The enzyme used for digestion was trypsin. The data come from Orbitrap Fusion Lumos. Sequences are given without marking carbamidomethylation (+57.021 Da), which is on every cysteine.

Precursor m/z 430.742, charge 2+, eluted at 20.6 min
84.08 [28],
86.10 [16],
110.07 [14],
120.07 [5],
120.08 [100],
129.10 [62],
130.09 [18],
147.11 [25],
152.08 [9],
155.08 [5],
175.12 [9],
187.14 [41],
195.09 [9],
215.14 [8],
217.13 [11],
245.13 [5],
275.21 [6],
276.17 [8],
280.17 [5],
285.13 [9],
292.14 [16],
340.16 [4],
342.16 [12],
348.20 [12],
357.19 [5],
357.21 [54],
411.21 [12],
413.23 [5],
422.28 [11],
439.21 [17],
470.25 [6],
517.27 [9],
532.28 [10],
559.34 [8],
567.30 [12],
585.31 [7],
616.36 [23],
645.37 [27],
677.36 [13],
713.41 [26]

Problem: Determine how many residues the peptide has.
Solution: Residue count: 7.

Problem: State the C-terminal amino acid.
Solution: K, lysine.

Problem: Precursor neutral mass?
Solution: The calculation (m/z − 1.00728) × 2 returns 859.469 Da.

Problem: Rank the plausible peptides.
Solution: FPGHFKK
P(correct): 99%
Competing matches: -

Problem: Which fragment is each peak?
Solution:
| m/z | ion |
|---|---|
| 84.08 | imm(K-NH3) |
| 110.07 | imm(H) |
| 120.08 | imm(F) |
| 129.10 | y1-H2O |
| 130.09 | y1-NH3 |
| 147.11 | y1 |
| 155.08 | PG internal |
| 195.09 | GH internal |
| 217.13 | a2 |
| 245.13 | b2 |
| 275.21 | y2 |
| 276.17 | FK internal |
| 280.17 | y4^2+ |
| 285.13 | HF internal |
| 292.14 | PGH internal |
| 342.16 | GHF internal |
| 357.21 | y6^2+ |
| 411.21 | a4 |
| 413.23 | HFK internal |
| 422.28 | y3 |
| 439.21 | b4 |
| 470.25 | GHFK internal |
| 559.34 | y4 |
| 567.30 | PGHFK internal |
| 616.36 | y5 |
| 713.41 | y6 |

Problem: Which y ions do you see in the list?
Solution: y1, y2, y3, y4, y5 and y6.

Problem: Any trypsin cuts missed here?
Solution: 1 left uncut: after K6.

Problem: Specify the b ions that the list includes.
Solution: b2 and b4.

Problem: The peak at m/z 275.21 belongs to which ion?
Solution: m/z 275.21: y2, the last 2 residues (KK), charge 1+.